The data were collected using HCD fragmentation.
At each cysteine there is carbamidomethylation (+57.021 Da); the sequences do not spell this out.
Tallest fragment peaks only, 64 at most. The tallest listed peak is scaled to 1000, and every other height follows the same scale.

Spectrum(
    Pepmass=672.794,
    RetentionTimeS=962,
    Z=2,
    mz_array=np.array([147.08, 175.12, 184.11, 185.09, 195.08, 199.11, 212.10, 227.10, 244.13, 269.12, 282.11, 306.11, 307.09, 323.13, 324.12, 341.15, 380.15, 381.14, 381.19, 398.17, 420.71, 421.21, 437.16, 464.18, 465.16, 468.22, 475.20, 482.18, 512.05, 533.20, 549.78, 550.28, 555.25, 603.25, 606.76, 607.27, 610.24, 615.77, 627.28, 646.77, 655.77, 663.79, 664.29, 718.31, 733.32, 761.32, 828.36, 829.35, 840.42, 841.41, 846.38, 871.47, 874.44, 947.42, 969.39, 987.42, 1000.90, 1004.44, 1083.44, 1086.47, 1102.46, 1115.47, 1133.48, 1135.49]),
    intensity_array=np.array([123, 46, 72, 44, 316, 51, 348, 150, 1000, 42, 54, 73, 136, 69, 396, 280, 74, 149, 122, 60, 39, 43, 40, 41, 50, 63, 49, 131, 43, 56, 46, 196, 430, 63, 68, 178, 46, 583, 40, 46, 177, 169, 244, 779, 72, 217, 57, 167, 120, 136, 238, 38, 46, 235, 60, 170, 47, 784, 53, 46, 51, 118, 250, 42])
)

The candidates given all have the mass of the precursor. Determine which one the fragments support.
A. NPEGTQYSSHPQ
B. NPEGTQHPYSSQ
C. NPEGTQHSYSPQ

A, which is NPEGTQYSSHPQ.

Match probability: 0.99
Annotated peaks: 147.08 [y1], 184.11 [a2], 195.08 [b2-17], 212.10 [b2], 227.10 [y2-17], 244.13 [y2], 323.13 [b3-18], 324.12 [b3-17], 341.15 [b3], 380.15 [b4-18], 381.14 [b4-17], 381.19 [y3], 398.17 [b4], 468.22 [y4], 475.20 [int YSSH], 482.18 [b5-17], 555.25 [y5], 606.76 [y11-18(2+)], 610.24 [b6-17], 615.77 [y11(2+)], 663.79 [parent-18(2+)], 664.29 [parent-17(2+)], 718.31 [y6], 828.36 [y7-18], 829.35 [y7-17], 846.38 [y7], 947.42 [y8], 987.42 [y9-17], 1004.44 [y9], 1115.47 [y10-18], 1133.48 [y10]